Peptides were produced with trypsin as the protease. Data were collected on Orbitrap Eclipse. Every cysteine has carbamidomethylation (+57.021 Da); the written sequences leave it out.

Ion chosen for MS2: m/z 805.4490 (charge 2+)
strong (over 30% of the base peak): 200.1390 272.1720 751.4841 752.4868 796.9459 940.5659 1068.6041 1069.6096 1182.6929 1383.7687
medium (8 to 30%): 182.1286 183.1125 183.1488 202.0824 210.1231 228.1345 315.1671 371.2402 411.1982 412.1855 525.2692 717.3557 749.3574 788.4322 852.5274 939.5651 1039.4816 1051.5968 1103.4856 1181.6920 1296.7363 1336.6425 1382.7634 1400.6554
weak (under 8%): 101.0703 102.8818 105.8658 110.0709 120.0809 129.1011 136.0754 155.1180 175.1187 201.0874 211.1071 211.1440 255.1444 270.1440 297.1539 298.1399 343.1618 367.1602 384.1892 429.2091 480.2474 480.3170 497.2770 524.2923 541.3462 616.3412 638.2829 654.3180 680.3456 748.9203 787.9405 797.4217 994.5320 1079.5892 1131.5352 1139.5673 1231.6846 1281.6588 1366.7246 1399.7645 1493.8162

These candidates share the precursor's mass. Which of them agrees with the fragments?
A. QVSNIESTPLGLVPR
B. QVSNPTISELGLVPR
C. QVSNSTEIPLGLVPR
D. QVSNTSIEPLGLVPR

QVSNIESTPLGLVPR, listed as A. A count of matched b and y ions gives 13 for A, 9 for B, 10 for C and 10 for D.

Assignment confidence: 0.99
Fragment assignments:
1068.6041 y_10
751.4841 y_7
200.1390 a_2
272.1720 y_2
939.5651 y_9
525.2692 b_5-NH3
228.1345 b_2
1382.7634 y_13
412.1855 b_4-NH3
202.0824 int. SN
852.5274 y_8
371.2402 y_3
1181.6920 y_11
411.1982 b_4-H2O
210.1231 b_2-H2O
315.1671 b_3
183.1488 int. PL-CO
541.3462 y_5
298.1399 b_3-NH3
429.2091 b_4
211.1440 int. PL
297.1539 b_3-H2O
211.1071 b_2-NH3
480.3170 int. PLGLV
175.1187 y_1
255.1444 y_2-NH3
101.0703 a_1